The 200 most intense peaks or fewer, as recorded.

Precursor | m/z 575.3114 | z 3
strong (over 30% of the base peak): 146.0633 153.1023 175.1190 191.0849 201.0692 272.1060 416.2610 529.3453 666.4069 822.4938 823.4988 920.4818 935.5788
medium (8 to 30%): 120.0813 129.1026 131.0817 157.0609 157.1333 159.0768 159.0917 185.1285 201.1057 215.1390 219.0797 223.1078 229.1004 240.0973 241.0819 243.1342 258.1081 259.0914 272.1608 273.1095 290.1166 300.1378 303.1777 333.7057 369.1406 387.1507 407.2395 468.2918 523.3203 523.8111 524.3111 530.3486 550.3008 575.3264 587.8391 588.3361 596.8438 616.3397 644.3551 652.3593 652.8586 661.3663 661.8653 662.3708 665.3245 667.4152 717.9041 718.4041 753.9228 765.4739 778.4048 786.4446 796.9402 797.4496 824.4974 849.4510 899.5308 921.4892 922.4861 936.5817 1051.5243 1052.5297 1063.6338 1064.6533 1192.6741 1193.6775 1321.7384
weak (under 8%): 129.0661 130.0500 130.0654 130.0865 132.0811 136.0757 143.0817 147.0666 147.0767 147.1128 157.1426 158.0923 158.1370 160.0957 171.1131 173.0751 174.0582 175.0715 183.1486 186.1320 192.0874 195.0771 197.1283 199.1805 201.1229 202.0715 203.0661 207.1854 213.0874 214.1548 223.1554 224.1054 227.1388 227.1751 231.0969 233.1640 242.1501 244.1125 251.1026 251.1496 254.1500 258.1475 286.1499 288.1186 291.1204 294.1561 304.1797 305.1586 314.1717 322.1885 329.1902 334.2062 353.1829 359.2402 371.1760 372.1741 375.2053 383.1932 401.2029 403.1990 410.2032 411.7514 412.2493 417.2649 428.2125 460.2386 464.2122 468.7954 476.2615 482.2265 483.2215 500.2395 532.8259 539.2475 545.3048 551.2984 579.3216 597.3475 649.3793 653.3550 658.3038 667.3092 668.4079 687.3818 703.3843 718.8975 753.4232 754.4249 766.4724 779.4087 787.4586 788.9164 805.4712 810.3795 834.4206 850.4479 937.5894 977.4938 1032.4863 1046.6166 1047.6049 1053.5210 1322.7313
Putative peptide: MSALEEQLGVHLIQR
Estimated confidence: 0.99
Chemical formula: C74H126N22O23S
Theoretical neutral mass: 1722.9087 Da
Precursor error: +2.1 ppm
Taxon: Salmonella enterica
Observed mass: 1722.912 Da
Marked peaks: 131.0817 is internal SA-CO, 157.1333 is internal AL-CO, 158.0923 is y1-NH3+, 158.1370 is internal AL-CO M+1, 159.0768 is internal SA, 171.1131 is internal LG, 175.1190 is y1+, 185.1285 is internal AL, 186.1320 is internal AL M+1, 191.0849 is a2+, 192.0874 is a2+ M+1, 199.1805 is internal LI-CO, 201.0692 is b2-H2O+, 202.0715 is b2-H2O+ M+1, 214.1548 is internal QL-CO, 215.1390 is internal LE-CO, 219.0797 is b2+, 223.1554 is internal HL-CO, 227.1751 is internal LI, 231.0969 is internal EE-CO, 240.0973 is internal EQ-H2O, 241.0819 is internal EE-H2O, 242.1501 is internal QL, 243.1342 is internal LE, 251.1496 is internal HL, 254.1500 is internal SAL-H2O, 258.1081 is internal EQ, 259.0914 is internal EE, 272.1060 is b3-H2O+, 272.1608 is internal SAL, 273.1095 is b3-H2O+ M+1, 286.1499 is y2-NH3+, 290.1166 is b3+, 291.1204 is b3+ M+1, 294.1561 is internal GVH, 303.1777 is y2+, 304.1797 is y2+ M+1, 314.1717 is internal ALE, 333.7057 is y5++, 334.2062 is y5++ M+1, 369.1406 is internal EEQ-H2O, 372.1741 is internal LEE, 375.2053 is a4+, 387.1507 is internal EEQ, 401.2029 is internal SALE, 403.1990 is b4+, 407.2395 is internal LGVH, 411.7514 is y7++, 412.2493 is y7++ M+1, 416.2610 is y3+, 417.2649 is y3+ M+1, 428.2125 is internal EQLG, 468.2918 is y8++, 468.7954 is y8++ M+1, 523.8111 is y9-NH3++, 524.3111 is y9-NH3++ M+1, 529.3453 is y4+, 530.3486 is y4+ M+1, 587.8391 is y10-H2O++, 588.3361 is y10-H2O++ M+1, 596.8438 is y10++, 597.3475 is y10++ M+1, 649.3793 is y5-NH3+, 652.3593 is y11-H2O++, 652.8586 is y11-H2O++ M+1, 653.3550 is y11-H2O++ M+2, 661.3663 is y11++, 661.8653 is y11++ M+1, 662.3708 is y11++ M+2, 666.4069 is y5+, 667.4152 is y5+ M+1, 717.9041 is y12++, 718.4041 is y12++ M+1, 753.4232 is y13++, 765.4739 is y6+, 766.4724 is y6+ M+1, 796.9402 is y14++, 805.4712 is y7-NH3+, 822.4938 is y7+, 823.4988 is y7+ M+1, 824.4974 is y7+ M+2, 935.5788 is y8+, 936.5817 is y8+ M+1, 937.5894 is y8+ M+2, 1046.6166 is y9-NH3+, 1063.6338 is y9+, 1192.6741 is y10+, 1193.6775 is y10+ M+1

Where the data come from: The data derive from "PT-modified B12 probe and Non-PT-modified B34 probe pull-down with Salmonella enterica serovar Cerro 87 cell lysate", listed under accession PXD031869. This sample is of Salmonella enterica subsp. enterica serovar Cerro origin. Streptavidin bead pull-down with biotinylated DNA probes, SDS-PAGE, in-gel trypsin digestion, Strata X desalting, nano-LC C18 (44 min gradient), Q Exactive HCD MS/MS, Mascot search. Sample conditions: strain: Cerro 87; material: cell lysate pull-down; medium: LB; treatment: PT-modified DNA probe B12 pull-down. Proteolytic enzyme: trypsin. For these measurements the instrument was Q Exactive.